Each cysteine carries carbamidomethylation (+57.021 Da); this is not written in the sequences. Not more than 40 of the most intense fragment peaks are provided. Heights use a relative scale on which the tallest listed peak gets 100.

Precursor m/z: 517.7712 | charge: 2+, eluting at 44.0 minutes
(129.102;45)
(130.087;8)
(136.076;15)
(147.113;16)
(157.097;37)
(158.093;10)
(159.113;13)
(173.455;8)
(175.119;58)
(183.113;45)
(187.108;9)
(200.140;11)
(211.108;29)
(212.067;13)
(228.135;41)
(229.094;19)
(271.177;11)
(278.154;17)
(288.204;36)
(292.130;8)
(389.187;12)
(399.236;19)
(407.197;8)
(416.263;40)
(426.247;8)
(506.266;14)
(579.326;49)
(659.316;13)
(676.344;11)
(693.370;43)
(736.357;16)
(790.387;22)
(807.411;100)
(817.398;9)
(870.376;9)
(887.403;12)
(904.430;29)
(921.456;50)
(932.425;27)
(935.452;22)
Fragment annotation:
* 175.119 = y1 +R
* 288.204 = y2 +L
* 416.263 = y3 +Q
* 579.326 = y4 +Y
* 693.370 = y5 +N
* 807.411 = y6 +N
* 921.456 = y7 +N
* 228.135 = b2 +LN
* 158.093 = y1-NH3
* 271.177 = y2-NH3
* 399.236 = y3-NH3
* 676.344 = y5-NH3
* 790.387 = y6-NH3
* 904.430 = y7-NH3
* 211.108 = b2-NH3
* 200.140 = a2
* 229.094 = NN internal
* 292.130 = YQ internal
* 136.076 = imm. Y
Proposed peptides:
  LNNNYQLR (confidence 0.99)
Share of listed intensity explained: 62%
Cleavages seen: 7 of 7
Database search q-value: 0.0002
Source protein: Alpha-2-macroglobulin family protein (HMPREF0397_0223, D5RAI8)
Protein positions: 1203-1210
Precursor neutral mass: 1033.528 Da
Order taken from the database: none
Probably co-isolated: VGAATEVEMK (2+), giving y1 147.113, b2 157.097, y2 278.154, y3 407.197, y4 506.266, y6 736.357, y9 935.452

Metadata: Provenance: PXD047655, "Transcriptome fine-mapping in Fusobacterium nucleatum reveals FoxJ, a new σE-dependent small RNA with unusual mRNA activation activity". The origin of the sample is Fusobacterium nucleatum subsp. nucleatum ATCC 23726. Recorded for this sample: strain: ATCC 23726; material: cells; genome: NZ_CP028109.1. The protein sample was treated with trypsin for digestion. Instrument = Orbitrap Fusion; fragmentation = HCD.